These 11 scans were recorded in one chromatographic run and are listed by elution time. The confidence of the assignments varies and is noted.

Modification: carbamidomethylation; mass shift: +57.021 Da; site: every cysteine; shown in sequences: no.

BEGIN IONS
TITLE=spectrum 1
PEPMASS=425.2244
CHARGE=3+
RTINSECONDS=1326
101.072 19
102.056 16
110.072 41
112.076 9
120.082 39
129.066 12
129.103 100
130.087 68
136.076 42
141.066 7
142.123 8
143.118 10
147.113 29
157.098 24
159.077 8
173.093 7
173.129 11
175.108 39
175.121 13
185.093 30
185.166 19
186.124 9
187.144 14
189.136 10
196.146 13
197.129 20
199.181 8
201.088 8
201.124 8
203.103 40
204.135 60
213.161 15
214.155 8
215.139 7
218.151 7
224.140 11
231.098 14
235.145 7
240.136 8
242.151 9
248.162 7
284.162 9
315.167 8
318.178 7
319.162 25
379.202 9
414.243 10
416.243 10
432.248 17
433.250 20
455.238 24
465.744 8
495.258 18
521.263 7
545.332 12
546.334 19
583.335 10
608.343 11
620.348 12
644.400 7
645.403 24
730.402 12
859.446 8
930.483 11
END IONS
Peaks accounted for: 175.121 y1; 318.178 y2; 455.238 y3; 583.335 y4; 730.402 y5; 859.446 y6; 930.483 y7; 465.744 y7++; 215.139 b2; 521.263 y8-H2O++; 197.129 b2-H2O; 187.144 a2; 102.056 immonium E; 110.072 immonium H; 120.082 immonium F
Peptide: ITEAEFKHE[+14.0157]R
Match confidence: 0.65
Alternative assignments: ITEAEFKHER[+14.0157], 0.05
The fragments leave the site open.

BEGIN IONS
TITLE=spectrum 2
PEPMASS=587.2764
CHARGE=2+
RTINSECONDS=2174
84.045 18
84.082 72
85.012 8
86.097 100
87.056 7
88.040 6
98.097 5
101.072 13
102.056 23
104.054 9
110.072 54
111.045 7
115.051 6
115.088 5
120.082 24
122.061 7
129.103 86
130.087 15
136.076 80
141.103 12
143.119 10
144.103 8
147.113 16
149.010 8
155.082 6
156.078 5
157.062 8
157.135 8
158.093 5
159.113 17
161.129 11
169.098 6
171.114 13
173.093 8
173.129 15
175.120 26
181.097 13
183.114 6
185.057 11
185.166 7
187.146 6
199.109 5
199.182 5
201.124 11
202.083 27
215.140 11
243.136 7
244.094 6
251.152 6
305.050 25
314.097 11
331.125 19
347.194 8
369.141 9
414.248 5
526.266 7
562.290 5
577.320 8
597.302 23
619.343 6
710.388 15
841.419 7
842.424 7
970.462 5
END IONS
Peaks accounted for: 175.120 y1; 526.266 y4; 597.302 y5; 710.388 y6; 841.419 y7; 970.462 y8; 202.083 b2; 331.125 b3; 158.093 y1-NH3; 185.057 b2-NH3; 314.097 b3-NH3; 84.045 immonium E-H2O; 86.097 immonium L/I; 87.056 immonium N; 102.056 immonium E; 104.054 immonium M; 136.076 immonium Y; 842.424 y7 13C
Peptide: SNEMIATYSR at M+2
Match confidence: 0.90
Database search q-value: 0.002

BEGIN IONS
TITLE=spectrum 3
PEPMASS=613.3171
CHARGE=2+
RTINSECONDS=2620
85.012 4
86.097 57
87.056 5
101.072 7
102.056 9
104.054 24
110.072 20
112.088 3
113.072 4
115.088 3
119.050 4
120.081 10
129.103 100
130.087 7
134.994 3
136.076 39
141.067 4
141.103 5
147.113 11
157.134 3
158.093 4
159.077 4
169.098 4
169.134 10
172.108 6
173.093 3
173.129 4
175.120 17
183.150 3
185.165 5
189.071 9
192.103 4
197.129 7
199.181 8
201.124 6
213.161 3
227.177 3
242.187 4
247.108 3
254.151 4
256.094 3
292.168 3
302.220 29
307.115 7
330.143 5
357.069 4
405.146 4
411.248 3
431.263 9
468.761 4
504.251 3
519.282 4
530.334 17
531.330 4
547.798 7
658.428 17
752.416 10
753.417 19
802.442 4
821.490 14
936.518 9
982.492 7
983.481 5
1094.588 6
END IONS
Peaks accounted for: 175.120 y1; 431.263 y3; 530.334 y4; 658.428 y5; 821.490 y6; 411.248 y6++; 936.518 y7; 468.761 y7++; 519.282 y8++; 1094.588 y9; 547.798 y9++; 189.071 b2; 405.146 b4; 158.093 y1-NH3; 86.097 immonium L/I; 104.054 immonium M; 112.088 immonium R-NH3; 136.076 immonium Y
Peptide: MGTDYKVE[+14.0157]IR
Match confidence: 0.65
Alternative assignments: MGTDYKVEIR[+14.0157], 0.10
The fragments leave the site open.

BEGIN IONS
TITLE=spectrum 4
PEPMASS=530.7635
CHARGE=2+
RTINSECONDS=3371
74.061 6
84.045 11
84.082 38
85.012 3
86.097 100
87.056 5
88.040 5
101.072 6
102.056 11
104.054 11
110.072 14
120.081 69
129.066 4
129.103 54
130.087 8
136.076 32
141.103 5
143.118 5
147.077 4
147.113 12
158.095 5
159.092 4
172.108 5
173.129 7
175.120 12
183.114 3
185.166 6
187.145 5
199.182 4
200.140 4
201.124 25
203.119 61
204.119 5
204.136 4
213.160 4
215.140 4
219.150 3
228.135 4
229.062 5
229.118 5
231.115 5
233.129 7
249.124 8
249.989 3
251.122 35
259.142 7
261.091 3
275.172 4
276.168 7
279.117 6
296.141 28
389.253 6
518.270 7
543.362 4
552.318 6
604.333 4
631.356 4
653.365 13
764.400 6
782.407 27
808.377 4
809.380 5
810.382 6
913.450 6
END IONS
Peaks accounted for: 276.168 y2; 389.253 y3; 552.318 y4; 653.365 y5; 782.407 y6; 913.450 y7; 279.117 b2; 172.108 y1-NH3; 259.142 y2-NH3; 764.400 y6-H2O; 251.122 a2; 173.129 int(LS-CO); 183.114 int(LS-H2O); 201.124 int(LS); 261.091 int(ME); 74.061 immonium T; 84.045 immonium E-H2O; 86.097 immonium L/I; 102.056 immonium E; 104.054 immonium M; 120.081 immonium F; 136.076 immonium Y
Peptide: FMETYLSR[+14.0157]
Match confidence: 0.30

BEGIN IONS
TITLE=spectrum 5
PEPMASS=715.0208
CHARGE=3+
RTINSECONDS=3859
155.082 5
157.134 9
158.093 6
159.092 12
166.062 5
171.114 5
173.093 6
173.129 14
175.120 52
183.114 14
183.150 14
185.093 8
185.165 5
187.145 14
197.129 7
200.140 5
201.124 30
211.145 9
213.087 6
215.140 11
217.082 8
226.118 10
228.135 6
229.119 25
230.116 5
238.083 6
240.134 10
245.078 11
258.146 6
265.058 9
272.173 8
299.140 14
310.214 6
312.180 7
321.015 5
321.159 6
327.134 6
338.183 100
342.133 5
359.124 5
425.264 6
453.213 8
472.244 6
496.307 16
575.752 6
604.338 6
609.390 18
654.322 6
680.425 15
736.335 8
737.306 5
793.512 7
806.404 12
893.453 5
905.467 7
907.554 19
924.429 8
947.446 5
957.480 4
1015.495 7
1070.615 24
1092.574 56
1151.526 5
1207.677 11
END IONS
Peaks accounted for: 175.120 y1; 312.180 y2; 425.264 y3; 496.307 y4; 609.390 y5; 680.425 y6; 793.512 y7; 907.554 y8; 1070.615 y9; 1207.677 y10; 604.338 y10++; 957.480 y16++; 229.119 b2; 158.093 y1-NH3; 201.124 a2; 359.124 int(DEN)
Peptide: IDENYDNAHYNLAIALHR at M+1
Match confidence: 0.95
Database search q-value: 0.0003

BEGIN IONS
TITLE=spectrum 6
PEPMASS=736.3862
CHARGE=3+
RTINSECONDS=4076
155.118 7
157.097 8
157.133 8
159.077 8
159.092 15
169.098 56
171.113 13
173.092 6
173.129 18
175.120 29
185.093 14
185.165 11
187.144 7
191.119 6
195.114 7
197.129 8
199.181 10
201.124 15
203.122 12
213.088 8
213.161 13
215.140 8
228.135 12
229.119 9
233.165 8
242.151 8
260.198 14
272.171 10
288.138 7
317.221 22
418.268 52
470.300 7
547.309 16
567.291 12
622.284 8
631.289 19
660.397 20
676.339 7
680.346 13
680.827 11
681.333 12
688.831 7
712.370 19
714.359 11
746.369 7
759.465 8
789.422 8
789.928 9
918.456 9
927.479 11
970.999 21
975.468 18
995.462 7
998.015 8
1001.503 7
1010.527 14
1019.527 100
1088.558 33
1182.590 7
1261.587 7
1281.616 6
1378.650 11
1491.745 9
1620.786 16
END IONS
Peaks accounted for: 260.198 y2; 317.221 y3; 418.268 y4; 547.309 y5; 660.397 y6; 759.465 y7; 789.422 y14++; 927.479 y16++; 970.999 y17++; 1019.527 y18++; 712.370 y19+++; 169.098 b2; 201.124 y4-NH3++; 1010.527 y18-H2O++; 157.097 int(PS-CO); 159.077 int(TG); 171.113 int(GL); 185.093 int(PS); 185.165 int(VL-CO); 195.114 int(PP); 213.161 int(VL); 789.928 y14++ 13C
Peptide: APPSFEERETTTTVLETGLK at M+1
Match confidence: 0.99
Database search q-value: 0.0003

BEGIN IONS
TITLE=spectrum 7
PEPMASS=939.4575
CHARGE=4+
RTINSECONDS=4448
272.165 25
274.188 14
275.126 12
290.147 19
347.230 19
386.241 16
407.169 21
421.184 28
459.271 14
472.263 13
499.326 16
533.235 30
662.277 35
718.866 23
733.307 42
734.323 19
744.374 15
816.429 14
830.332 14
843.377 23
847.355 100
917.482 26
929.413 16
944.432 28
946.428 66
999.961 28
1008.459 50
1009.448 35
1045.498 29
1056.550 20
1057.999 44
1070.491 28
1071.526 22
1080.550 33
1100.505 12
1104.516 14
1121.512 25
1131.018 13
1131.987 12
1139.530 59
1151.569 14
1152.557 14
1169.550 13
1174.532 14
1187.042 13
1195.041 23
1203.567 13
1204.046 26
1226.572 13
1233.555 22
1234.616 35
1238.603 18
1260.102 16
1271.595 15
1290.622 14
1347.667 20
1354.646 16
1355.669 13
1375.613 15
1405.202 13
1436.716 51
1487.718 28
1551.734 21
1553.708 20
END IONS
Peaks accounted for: 290.147 y2; 533.235 y4; 662.277 y5; 733.307 y6; 847.355 y7; 946.428 y8; 1045.498 y9; 1174.532 y10; 944.432 y16++; 1008.459 y17++; 1057.999 y18++; 1139.530 y19++; 1203.567 y20++; 1260.102 y21++; 386.241 b4; 499.326 b5; 1234.616 b12; 1354.646 b24++; 830.332 y7-NH3; 929.413 y8-NH3; 843.377 y14-NH3++; 999.961 y17-NH3++; 1131.018 y19-NH3++; 1195.041 y20-NH3++
Peptide: SKGIIGENNTGYLQYVQANRENEEVVNAENEDR at M+2
Match confidence: 0.98
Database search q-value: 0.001

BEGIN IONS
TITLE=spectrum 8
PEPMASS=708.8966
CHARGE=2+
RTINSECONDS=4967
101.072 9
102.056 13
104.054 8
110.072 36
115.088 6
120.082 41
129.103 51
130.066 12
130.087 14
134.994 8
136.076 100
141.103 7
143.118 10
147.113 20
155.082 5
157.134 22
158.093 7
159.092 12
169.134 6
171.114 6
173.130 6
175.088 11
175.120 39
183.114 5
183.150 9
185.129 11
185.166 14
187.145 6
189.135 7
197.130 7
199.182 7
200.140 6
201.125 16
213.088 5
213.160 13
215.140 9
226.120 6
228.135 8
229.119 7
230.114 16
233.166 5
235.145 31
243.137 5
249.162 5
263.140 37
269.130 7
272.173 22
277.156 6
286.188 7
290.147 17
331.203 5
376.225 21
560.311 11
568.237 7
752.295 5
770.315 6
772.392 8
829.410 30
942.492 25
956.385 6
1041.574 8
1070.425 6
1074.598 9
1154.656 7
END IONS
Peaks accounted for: 175.120 y1; 560.311 y4; 772.392 y6; 829.410 y7; 942.492 y8; 1041.574 y9; 1154.656 y10; 263.140 b2; 376.225 b3; 158.093 y1-NH3; 235.145 a2; 102.056 immonium E; 136.076 immonium Y
Peptide: YVLVLGPDELE[+14.0157]R
Match confidence: 0.40
Alternative assignments: YVLVLGPDE[+14.0157]LER, 0.40
The fragments leave the site open.

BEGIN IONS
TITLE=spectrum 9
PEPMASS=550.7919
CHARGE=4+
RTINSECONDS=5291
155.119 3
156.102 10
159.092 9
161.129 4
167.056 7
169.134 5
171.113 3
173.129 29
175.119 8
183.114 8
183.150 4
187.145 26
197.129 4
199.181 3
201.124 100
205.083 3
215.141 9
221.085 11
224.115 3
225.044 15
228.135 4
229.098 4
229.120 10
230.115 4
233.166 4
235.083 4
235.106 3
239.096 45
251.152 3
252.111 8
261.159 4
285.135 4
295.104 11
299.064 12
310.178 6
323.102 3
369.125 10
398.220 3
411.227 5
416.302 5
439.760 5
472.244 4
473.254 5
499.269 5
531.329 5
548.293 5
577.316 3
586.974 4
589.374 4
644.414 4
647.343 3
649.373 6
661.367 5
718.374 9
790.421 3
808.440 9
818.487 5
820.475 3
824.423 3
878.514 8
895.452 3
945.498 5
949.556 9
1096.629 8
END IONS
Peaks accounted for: 310.178 y2; 411.227 y3; 661.367 y5; 808.440 y6; 945.498 y7; 473.254 y7++; 229.120 b2; 201.124 a2; 230.115 int(GAT); 398.220 int(LHF); 499.269 int(FLHT)
Peptide: DITINHFGATALHFLHTYK at M+1
Match confidence: 0.85
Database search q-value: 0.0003

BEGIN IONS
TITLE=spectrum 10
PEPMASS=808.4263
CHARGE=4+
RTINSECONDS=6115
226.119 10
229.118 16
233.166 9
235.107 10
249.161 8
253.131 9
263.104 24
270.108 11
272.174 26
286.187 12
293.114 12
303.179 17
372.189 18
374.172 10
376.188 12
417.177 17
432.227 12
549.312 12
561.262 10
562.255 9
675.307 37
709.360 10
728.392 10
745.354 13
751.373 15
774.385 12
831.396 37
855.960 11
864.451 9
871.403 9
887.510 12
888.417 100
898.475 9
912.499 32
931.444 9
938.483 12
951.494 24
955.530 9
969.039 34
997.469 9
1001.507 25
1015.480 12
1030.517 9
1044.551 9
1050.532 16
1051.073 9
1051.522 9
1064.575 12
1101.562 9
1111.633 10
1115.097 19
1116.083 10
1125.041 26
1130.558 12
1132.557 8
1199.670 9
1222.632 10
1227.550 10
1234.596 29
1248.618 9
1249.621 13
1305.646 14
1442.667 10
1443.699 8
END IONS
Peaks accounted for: 303.179 y3; 432.227 y4; 561.262 y5; 675.307 y6; 774.385 y7; 831.396 y8; 888.417 y9; 1001.507 y10; 1130.558 y11; 372.189 b4; 745.354 b7; 931.444 b8; 1030.517 b9; 1101.562 b10; 728.392 b13++; 855.960 b16++; 912.499 b17++; 969.039 b18++; 1115.097 b20++; 871.403 y9-NH3; 751.373 y14-H2O++; 226.119 b3-NH3; 293.114 int(YE); 374.172 int(PEF)
Peptide: GKGEPEFWVAVVRPGTILYEIGGVNEEGAR at M+1
Match confidence: 0.99
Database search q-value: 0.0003

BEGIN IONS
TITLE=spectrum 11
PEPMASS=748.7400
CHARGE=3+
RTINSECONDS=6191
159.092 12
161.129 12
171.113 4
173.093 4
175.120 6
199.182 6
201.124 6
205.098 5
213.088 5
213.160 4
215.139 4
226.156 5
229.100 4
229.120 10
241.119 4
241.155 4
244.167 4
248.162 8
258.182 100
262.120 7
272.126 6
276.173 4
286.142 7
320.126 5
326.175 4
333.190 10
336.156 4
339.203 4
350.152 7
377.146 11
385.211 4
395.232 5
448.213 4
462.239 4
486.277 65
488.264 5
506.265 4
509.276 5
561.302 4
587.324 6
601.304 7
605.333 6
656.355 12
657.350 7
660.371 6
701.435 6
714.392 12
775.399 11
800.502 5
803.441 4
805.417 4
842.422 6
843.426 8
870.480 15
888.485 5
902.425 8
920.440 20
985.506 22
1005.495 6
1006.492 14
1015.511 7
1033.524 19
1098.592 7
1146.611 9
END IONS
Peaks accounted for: none
Peptide: unknown

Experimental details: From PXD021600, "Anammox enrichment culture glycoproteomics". Organisms in this study: Candidatus Kuenenia stuttgartensis and Candidatus Brocadia sapporoensis. Experimental condition: material: enrichment culture biomass. Protease: trypsin. The instrument in this experiment was Q Exactive; ions were fragmented by HCD.